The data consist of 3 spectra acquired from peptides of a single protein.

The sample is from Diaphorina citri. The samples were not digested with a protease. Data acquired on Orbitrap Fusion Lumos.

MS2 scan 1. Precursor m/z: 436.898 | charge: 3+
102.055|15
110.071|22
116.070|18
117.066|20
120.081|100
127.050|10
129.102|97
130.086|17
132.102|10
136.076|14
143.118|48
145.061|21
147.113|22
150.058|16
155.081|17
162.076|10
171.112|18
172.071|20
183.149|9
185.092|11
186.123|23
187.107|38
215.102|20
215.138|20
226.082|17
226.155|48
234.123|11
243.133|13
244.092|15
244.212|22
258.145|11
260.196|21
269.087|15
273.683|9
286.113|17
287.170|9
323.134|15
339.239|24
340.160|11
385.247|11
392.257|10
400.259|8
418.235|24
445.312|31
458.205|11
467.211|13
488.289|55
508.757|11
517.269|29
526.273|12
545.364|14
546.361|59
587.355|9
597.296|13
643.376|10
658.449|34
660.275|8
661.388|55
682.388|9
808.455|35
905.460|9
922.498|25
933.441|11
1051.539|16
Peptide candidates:
1. SGIENFDTGKLK 0.99
Assignments: 102.055 (imm E), 117.066 (a2), 120.081 (imm F), 127.050 (b2-H2O), 129.102 (y1-H2O), 130.086 (y1-NH3), 145.061 (b2), 147.113 (y1), 258.145 (b3), 260.196 (y2), 273.683 (y5 2+), 287.170 (internal-TGK), 445.312 (y4), 517.269 (y9-H2O 2+), 526.273 (y9 2+), 546.361 (y5), 643.376 (y6-H2O), 661.388 (y6), 808.455 (y7), 922.498 (y8), 1051.539 (y9)

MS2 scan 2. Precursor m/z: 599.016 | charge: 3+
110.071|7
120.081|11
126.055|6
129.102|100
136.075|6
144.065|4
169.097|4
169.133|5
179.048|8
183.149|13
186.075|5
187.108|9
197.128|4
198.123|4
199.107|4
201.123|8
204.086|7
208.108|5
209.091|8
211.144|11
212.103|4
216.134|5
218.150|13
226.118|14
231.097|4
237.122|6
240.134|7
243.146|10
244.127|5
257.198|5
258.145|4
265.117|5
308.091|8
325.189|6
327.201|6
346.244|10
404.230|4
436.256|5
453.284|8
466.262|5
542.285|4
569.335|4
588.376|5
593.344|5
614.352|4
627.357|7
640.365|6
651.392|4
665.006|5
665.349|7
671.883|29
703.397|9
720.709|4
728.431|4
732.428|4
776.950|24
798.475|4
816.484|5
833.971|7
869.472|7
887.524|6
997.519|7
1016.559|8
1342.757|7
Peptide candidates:
1. KNPLPTKEAIDLEKKA 0.99
Assignments: 201.123 (y2-NH3), 218.150 (y2), 226.118 (b2-NH3), 243.146 (b2), 325.189 (internal-NPL), 327.201 (internal-PTK), 346.244 (y3), 436.256 (b4-NH3), 453.284 (b4), 588.376 (y5), 593.344 (prec-NH3 3+), 614.352 (y11-H2O 2+), 640.365 (internal-PTKEAI), 651.392 (b6), 671.883 (y12 2+), 703.397 (y6), 728.431 (y13 2+), 776.950 (y14 2+), 798.475 (y7-H2O), 816.484 (y7), 833.971 (y15 2+), 887.524 (y8), 1016.559 (y9), 1342.757 (y12)

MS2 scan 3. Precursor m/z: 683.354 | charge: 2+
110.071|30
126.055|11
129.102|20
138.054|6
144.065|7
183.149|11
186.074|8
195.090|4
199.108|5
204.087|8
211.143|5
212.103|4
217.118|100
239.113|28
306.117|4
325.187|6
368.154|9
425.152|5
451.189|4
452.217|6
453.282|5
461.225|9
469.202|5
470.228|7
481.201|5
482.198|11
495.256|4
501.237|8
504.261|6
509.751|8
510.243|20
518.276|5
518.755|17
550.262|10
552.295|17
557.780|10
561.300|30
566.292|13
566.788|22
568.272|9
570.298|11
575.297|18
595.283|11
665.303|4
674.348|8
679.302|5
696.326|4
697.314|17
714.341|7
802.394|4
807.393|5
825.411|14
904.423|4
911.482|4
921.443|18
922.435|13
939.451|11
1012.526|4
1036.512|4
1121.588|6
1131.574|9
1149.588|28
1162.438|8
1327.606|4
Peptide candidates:
1. HTETVEKNPLPT 0.99
Assignments: 110.071 (imm H), 183.149 (internal-PL-CO), 199.108 (y2-H2O), 211.143 (internal-PL), 212.103 (internal-NP), 217.118 (y2), 239.113 (b2), 325.187 (internal-NPL), 368.154 (b3), 451.189 (b4-H2O), 453.282 (internal-KNPL), 461.225 (b8-H2O 2+), 469.202 (b4), 470.228 (b8 2+), 509.751 (b9-H2O 2+), 510.243 (b9-NH3 2+), 518.755 (b9 2+), 550.262 (b5-H2O), 566.292 (b10-H2O 2+), 566.788 (b10-NH3 2+), 568.272 (b5), 575.297 (b10 2+), 674.348 (prec-H2O 2+), 679.302 (b6-H2O), 697.314 (b6), 807.393 (b7-H2O), 825.411 (b7), 921.443 (b8-H2O), 939.451 (b8), 1036.512 (b9), 1121.588 (a10), 1131.574 (b10-H2O), 1149.588 (b10)

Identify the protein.
Thymosin beta (LOC103524312, A0A1S4ES95).

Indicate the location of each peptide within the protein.
SGIENFDTGKLK (74-85), HTETVEKNPLPT (86-97), KNPLPTKEAIDLEKKA (92-107).

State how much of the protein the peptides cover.
34 of 107 residues covered (32%).